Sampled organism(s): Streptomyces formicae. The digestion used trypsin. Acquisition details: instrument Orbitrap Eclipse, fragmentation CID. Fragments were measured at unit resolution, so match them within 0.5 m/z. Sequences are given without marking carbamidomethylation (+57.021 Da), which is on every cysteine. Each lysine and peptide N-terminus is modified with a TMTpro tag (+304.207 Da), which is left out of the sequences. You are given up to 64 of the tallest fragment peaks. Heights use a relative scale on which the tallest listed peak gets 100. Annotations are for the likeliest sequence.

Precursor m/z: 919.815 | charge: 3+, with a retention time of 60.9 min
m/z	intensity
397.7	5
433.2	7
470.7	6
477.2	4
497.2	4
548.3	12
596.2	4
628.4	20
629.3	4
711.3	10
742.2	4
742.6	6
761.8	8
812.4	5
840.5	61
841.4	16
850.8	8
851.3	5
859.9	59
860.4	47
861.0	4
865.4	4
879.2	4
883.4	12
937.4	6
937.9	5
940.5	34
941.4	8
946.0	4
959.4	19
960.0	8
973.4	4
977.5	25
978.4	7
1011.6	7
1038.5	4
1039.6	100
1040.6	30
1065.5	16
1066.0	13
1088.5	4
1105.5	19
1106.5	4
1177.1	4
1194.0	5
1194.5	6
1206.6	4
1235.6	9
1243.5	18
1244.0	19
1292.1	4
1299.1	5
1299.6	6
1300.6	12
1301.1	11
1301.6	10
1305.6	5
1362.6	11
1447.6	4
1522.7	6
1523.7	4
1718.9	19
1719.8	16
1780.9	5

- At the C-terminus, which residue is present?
  Arginine [R].

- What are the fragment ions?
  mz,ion
628.4,y6
840.5,y8 +PD
977.5,y9 +H
1105.5,y10 +Q
1305.6,y12 +TV
1362.6,y13 +G
1522.7,y14 +C
761.8,y14^2
1718.9,y16 +PV
859.9,y16^2
937.9,y18^2 +GV
973.4,y19^2 +A
1177.1,y23^2
477.2,b2 +TA
548.3,b3 +A
711.3,b4 +Y
812.4,b5 +T
883.4,b6 +A
940.5,b7 +G
1039.6,b8 +V
1235.6,b10 +PV
1780.9,b15
960.0,b16^2 +H
1065.5,b18^2 +PD
1194.0,b21^2 +GTV
1244.0,b22^2 +V
1292.1,b23^2 +P
1088.5,y10-NH3
865.4,b6-H2O
1011.6,a8
629.3,y6+i
841.4,y8+i
941.4,b7+i
978.4,y9+i
1040.6,b8+i
1106.5,y10+i
1523.7,y14+i
1719.8,y16+i

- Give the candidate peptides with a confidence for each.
  TAAYTAGVPVCGTVQHPDGTVVPR [99%]